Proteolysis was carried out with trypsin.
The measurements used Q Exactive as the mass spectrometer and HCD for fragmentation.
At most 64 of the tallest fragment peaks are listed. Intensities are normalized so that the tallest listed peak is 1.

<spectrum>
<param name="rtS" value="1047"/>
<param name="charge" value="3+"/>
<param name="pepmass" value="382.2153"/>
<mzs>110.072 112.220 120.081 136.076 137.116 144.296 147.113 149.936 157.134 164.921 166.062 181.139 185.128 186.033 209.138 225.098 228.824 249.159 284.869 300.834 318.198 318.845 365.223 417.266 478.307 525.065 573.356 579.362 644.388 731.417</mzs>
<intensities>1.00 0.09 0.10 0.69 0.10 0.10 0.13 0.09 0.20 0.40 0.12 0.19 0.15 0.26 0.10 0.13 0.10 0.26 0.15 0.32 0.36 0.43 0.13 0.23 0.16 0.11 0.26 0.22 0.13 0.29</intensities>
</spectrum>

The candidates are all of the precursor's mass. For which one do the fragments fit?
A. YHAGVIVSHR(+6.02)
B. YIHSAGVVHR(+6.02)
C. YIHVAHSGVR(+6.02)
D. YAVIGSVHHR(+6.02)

B fits best. Ion matches (b and y): 2 for A, 7 for B, 2 for C and 2 for D.

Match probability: 99%
Peak identities: immonium H at 110.072 | immonium Y at 136.076 | y1 at 181.139 | y3(2+) at 209.138 | int HS at 225.098 | a2 at 249.159 | y2 at 318.198 | y3 at 417.266 | y5 at 573.356 | y6 at 644.388 | y7 at 731.417